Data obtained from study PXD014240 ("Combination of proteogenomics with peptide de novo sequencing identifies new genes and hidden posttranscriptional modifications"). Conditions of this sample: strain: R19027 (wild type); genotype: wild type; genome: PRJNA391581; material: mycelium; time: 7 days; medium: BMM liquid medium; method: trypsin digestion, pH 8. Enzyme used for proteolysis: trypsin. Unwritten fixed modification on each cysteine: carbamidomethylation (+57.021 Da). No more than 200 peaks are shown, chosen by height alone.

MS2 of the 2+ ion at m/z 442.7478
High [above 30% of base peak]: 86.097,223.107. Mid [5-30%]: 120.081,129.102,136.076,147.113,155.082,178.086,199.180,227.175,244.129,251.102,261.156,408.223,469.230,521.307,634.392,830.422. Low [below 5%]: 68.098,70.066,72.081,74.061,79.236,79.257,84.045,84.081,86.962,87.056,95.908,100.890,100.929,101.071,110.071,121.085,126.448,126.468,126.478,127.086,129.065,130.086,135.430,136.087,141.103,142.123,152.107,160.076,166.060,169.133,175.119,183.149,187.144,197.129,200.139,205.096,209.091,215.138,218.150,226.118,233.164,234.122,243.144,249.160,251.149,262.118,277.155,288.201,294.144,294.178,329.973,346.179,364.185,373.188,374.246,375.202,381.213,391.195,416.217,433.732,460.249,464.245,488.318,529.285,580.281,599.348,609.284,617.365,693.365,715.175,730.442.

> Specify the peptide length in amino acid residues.
It contains 7 residues.

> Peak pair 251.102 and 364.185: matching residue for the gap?
Gap: 113.083 | Match: leucine or isoleucine (L/I) | Residue mass: 113.084

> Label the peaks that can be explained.
147.113  y1
261.156  y2
408.223  y3
521.307  y4
634.392  y5
251.102  b2
364.185  b3
129.102  y1-H2O
130.086  y1-NH3
243.144  y2-H2O
244.129  y2-NH3
391.195  y3-NH3
617.365  y5-NH3
346.179  b3-H2O
223.107  a2
199.180  int. LL-CO
227.175  int. LL
234.122  int. FN-CO
249.160  int. YL-CO
262.118  int. FN
277.155  int. YL
374.246  int. LLF
375.202  int. LFN
84.081  imm. K-NH3
86.097  imm. L/I
87.056  imm. N
120.081  imm. F
136.076  imm. Y
121.085  imm. F 13C

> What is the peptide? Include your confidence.
SYLLFNK - high

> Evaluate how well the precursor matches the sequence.
Since the calculated m/z is 442.7475, the error works out to +0.8 ppm.

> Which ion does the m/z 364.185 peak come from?
The ion observed at m/z 364.185 is b3. It represents the first 3 residues (SYL), charge 1+.

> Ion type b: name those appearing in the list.
b2 and b3.

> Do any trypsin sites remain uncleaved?
Count: 0.